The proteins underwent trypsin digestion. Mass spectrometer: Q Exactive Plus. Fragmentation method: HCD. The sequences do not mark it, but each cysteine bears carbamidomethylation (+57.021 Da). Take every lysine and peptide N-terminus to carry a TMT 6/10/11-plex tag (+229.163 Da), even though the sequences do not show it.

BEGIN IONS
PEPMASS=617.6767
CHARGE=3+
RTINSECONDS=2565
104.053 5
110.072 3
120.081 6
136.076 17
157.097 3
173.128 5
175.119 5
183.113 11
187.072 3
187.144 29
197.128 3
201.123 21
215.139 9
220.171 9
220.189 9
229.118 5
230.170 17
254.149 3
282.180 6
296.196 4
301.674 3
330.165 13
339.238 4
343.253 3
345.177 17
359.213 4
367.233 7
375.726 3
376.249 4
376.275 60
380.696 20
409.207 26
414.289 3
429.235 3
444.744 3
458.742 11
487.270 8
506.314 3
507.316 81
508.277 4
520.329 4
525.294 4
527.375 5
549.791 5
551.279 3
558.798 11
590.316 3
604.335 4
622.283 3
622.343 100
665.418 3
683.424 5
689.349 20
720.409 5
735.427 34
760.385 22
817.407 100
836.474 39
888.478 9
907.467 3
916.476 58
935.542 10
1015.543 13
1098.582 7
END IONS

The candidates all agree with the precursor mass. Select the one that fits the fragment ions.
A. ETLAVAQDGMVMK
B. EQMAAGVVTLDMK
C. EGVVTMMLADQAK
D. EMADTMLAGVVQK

EQMAAGVVTLDMK, choice B. Matched b and y ions by option: 3 for A, 13 for B, 2 for C and 2 for D.

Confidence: 99%
Peaks accounted for: y1 (376.275); y2 (507.316); y3 (622.343); y4 (735.427); y5 (836.474); y6 (935.542); b1 (359.213); b2 (487.270); b4 (689.349); b5 (760.385); b6 (817.407); b7 (916.476); b8 (1015.543); y3-H2O (604.335); b9-H2O (1098.582); a3 (590.316); a7 (888.478); GV internal (157.097); VT-CO internal (173.128); VT-H2O internal (183.113); TL-CO internal (187.144); TL-H2O internal (197.128); VT internal (201.123); TL internal (215.139); LD internal (229.118); TLD internal (330.165); VTLD internal (429.235); imm M (104.053); tag ion (230.170)